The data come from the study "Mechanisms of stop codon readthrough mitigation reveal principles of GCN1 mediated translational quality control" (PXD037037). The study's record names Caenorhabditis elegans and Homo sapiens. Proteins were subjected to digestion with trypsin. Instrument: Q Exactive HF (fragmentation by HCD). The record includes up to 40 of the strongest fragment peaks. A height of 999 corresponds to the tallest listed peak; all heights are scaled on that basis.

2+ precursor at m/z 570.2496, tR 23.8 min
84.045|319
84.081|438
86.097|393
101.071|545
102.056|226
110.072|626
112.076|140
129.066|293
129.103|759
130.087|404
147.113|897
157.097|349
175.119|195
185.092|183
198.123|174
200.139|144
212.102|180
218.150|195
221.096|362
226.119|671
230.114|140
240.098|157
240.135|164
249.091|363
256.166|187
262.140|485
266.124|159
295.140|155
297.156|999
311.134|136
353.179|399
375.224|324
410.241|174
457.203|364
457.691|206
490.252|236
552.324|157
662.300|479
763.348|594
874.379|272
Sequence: M(+15.99)TQTGDDLDK (0.99)
Mods: oxidation on M1; Molecular formula: C44H74N12O21S; Theoretical neutral mass: 1138.4812 Da; Intensity explained: 52%; Backbone bonds with an ion: 7 of 9; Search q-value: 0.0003; Protein's organism: Caenorhabditis elegans; Residues the ladder does not order: M1-T2, G5-D6
Labelled peaks: 147.113: y1 +K; 262.140: y2 +D; 375.224: y3 +L; 490.252: y4 +D; 662.300: y6 +GD; 763.348: y7 +T; 249.091: b2 +M(+15.99)T; 129.103: y1-18; 130.087: y1-17; 874.379: y8-17; 185.092: b2-64; 221.096: a2; 84.045: imm. Q-17; 84.081: imm. K-17; 86.097: imm. L/I; 101.071: imm. Q